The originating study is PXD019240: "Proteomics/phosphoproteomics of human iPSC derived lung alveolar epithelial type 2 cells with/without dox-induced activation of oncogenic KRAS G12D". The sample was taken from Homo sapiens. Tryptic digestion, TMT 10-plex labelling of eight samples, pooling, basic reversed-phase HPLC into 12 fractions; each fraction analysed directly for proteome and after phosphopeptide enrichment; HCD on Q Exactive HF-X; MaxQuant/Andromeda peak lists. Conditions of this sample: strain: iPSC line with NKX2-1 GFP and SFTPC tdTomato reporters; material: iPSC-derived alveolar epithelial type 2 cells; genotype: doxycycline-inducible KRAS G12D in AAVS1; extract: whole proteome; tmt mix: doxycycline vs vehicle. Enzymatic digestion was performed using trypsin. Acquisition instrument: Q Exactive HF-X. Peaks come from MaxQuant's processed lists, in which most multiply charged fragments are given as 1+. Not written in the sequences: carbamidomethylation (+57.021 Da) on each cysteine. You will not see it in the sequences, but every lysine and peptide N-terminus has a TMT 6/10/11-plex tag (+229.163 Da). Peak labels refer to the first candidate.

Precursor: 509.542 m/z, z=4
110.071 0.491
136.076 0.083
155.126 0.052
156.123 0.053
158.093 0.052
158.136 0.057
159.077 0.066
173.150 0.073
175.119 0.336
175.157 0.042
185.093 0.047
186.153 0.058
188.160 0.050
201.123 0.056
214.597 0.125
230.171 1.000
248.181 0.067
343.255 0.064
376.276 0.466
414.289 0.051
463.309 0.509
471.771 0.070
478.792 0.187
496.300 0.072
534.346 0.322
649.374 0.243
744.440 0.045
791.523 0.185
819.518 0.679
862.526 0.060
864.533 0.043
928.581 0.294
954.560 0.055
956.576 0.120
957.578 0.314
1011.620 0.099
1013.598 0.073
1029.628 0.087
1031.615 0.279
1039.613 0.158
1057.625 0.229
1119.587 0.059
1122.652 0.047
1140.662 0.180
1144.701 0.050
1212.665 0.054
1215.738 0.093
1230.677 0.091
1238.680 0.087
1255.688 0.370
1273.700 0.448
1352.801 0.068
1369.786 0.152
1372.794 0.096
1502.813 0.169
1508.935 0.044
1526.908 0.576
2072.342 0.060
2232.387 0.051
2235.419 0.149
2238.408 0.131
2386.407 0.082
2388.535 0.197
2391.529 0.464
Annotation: y1 +K (376.276) | y2 +S (463.309) | y3 +A (534.346) | y4 +D (649.374) | b3 +TMK (819.518) | b4 +H (956.576) | b4++ (478.792) | b5 +T (1057.625) | b7 +TD (1273.700) | y5-H2O (744.440) | b5-H2O (1039.613) | b6-H2O (1140.662) | b7-H2O (1255.688) | a3 (791.523) | a4 (928.581) | a5 (1029.628) | internal AS (159.077) | immonium H (110.071) | whole tag (230.171)
Best candidate: TMKHTTDLDASK [99%]
Mods: only the fixed ones
Calculated mass: 2034.1388 Da
Matched intensity: 55%
Cleavages seen: 8 of 11
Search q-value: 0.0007
Organism: Homo sapiens
Measured neutral mass: 2034.139 Da
Order taken from the database: T1-K3, T6-D7